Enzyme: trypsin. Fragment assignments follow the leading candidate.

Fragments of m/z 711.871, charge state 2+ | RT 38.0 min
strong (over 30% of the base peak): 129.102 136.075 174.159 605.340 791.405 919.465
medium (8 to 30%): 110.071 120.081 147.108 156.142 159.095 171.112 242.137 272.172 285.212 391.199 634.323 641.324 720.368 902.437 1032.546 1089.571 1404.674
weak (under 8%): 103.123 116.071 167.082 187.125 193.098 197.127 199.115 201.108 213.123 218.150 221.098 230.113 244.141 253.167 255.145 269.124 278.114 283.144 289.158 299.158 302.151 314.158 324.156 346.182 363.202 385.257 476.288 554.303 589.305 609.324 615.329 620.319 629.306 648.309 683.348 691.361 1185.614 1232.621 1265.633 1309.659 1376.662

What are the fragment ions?
imm. Y = 136.08, b2 = 171.11, y2-NH3 = 255.15, y2 = 272.17, int GYG = 278.11, a4 = 363.20, y3 = 385.26, b4 = 391.20, y5 = 605.34, y6 = 720.37, y7 = 791.41, y8-NH3 = 902.44, y8 = 919.47, y9 = 1032.55, y10 = 1089.57, y12 = 1309.66

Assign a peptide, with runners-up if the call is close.
LGYGIQADGYIPR
How sure: 99%

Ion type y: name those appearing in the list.
y2, y3, y5, y6, y7, y8, y9, y10 and y12.

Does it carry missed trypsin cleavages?
No missed sites.